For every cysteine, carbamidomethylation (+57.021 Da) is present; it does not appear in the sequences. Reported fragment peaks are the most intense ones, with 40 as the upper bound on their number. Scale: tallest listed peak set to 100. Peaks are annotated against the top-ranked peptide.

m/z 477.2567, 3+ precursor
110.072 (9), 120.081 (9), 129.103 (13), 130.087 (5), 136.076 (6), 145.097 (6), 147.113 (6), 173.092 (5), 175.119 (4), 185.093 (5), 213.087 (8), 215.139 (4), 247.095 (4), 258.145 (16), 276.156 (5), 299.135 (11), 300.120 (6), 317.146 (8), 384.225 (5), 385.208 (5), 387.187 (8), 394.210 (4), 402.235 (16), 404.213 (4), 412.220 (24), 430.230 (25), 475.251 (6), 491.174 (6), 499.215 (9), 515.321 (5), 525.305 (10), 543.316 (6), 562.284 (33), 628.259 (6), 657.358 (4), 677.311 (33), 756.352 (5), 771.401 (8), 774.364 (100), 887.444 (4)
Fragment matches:
y1 +K	147.11
y2 +E	276.16
y3 +Q	404.21
y4 +A	475.25
y5 +S	562.28
y6 +D	677.31
y7 +P	774.36
y8 +I	887.44
b2 +TA	173.09
b4 +SG	317.15
b5 +I	430.23
b6 +I	543.32
y1-H2O	129.10
y1-NH3	130.09
y2-H2O	258.15
y3-NH3	387.19
y7-H2O	756.35
b4-H2O	299.14
b5-H2O	412.22
b6-H2O	525.31
a2	145.10
a5	402.24
a6	515.32
internal-PD-CO	185.09
internal-PD	213.09
internal-PDS	300.12
internal-PDSAQ	499.22
internal-PDSAQE	628.26
Top hit: TASGIIIPDSAQEK
Match confidence: 99%
Formula: C61H104N16O23; Calculated mass: 1428.7460 Da; Share of listed intensity explained: 85%; Cleavages seen: 11 of 13; Precursor neutral mass: 1428.748 Da

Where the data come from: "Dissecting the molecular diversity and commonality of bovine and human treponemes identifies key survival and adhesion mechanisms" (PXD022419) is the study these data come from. Recorded for this sample: organism: Treponema phagedenis; material: cell pellet. Digestion of the proteins employed trypsin. The measurements were made on Q Exactive.